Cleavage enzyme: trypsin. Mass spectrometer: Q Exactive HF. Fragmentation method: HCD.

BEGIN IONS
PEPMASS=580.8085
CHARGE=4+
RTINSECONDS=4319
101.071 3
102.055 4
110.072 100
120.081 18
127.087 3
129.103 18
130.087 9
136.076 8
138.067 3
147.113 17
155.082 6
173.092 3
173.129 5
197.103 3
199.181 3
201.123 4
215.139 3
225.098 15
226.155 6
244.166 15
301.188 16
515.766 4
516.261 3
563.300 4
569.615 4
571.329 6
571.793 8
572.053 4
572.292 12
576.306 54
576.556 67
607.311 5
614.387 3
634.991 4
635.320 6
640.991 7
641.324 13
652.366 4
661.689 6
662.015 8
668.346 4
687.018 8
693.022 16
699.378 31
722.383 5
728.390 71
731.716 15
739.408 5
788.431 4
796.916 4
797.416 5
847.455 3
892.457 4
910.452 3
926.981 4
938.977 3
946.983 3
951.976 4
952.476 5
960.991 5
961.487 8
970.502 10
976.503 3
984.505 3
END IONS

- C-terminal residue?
  K, lysine.

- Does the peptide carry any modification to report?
  No modification to report.

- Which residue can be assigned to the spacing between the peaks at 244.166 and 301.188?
  With a residue mass of 57.021, glycine (G) matches the gap of 57.022.

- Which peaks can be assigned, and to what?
  - 102.055: immonium E
- 110.072: immonium H
- 120.081: immonium F
- 127.087: internal-GP-CO
- 129.103: y1-H2O
- 130.087: y1-NH3
- 147.113: y1
- 155.082: internal-GP
- 173.129: internal-SI-CO
- 197.103: a2
- 201.123: internal-SI
- 215.139: internal-IT
- 225.098: b2
- 226.155: y2-H2O
- 244.166: y2
- 301.188: y3
- 569.615: b15+++
- 572.292: b5
- 576.306: parent-H2O++++
- 576.556: parent-NH3++++
- 607.311: b16+++
- 614.387: y6
- 640.991: b17+++
- 641.324: b17+++ isotope
- 652.366: y12++
- 661.689: y18+++
- 693.022: b19+++
- 699.378: y19+++
- 728.390: b6
- 739.408: y14++
- 796.916: y15++
- 797.416: y15++ isotope
- 910.452: b16++
- 951.976: b17-H2O++
- 952.476: b17-NH3++
- 960.991: b17++
- 961.487: b17++ isotope

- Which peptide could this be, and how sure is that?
  HSISFRDSSSLGRFEITVGPK (99%)

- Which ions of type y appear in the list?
  y1, y2, y3, y6, y12, y14, y15, y18 and y19.